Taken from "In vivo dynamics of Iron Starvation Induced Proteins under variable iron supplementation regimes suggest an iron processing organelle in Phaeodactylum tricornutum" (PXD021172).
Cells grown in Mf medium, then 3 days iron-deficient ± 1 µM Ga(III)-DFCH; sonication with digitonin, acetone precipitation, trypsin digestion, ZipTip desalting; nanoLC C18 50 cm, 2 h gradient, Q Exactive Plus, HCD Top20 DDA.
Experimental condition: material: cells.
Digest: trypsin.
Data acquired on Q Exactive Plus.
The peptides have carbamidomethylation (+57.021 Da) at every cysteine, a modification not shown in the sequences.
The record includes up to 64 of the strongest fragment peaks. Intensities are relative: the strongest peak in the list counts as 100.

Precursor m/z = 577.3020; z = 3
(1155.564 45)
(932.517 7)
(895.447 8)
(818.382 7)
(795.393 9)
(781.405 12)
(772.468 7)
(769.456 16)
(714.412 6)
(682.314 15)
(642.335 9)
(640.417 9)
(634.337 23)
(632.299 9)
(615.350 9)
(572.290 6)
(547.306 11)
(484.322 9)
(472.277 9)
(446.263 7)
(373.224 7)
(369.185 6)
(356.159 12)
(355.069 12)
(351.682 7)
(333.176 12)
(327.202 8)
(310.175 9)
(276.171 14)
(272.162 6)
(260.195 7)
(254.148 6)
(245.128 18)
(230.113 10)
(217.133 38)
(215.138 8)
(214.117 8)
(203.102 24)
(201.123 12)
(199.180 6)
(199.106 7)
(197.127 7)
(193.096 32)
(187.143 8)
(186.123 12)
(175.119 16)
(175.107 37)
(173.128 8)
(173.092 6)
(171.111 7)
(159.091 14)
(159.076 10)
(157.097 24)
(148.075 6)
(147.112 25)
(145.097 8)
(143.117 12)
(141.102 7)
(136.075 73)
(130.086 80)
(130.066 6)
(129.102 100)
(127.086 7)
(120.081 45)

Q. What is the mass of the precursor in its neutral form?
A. 1728.884 Da, the result of (m/z minus 1.00728) times 3.

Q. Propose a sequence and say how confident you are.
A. TTPFKPYNFSTLGEK
Certainty: strong

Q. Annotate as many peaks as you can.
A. immonium F 120.08; y1-H2O 129.10; y2-NH3^2 130.07; y1-NH3 130.09; immonium Y 136.08; internal LG-CO 143.12; y1 147.11; internal LG 171.11; a2 175.11; internal TL-CO 187.14; internal TL-H2O 197.13; internal TP 199.11; b2 203.10; internal TL 215.14; internal PF-CO 217.13; internal PF 245.13; a3 272.16; internal FK 276.17; y3 333.18; internal PFK 373.22; y4 446.26; y5 547.31; y6 634.34; y11^2 642.34; y7 781.41; y8 895.45; y10 1155.56

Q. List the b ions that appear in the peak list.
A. b2.

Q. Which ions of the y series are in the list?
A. y1, y3, y4, y5, y6, y7, y8, y10 and y11.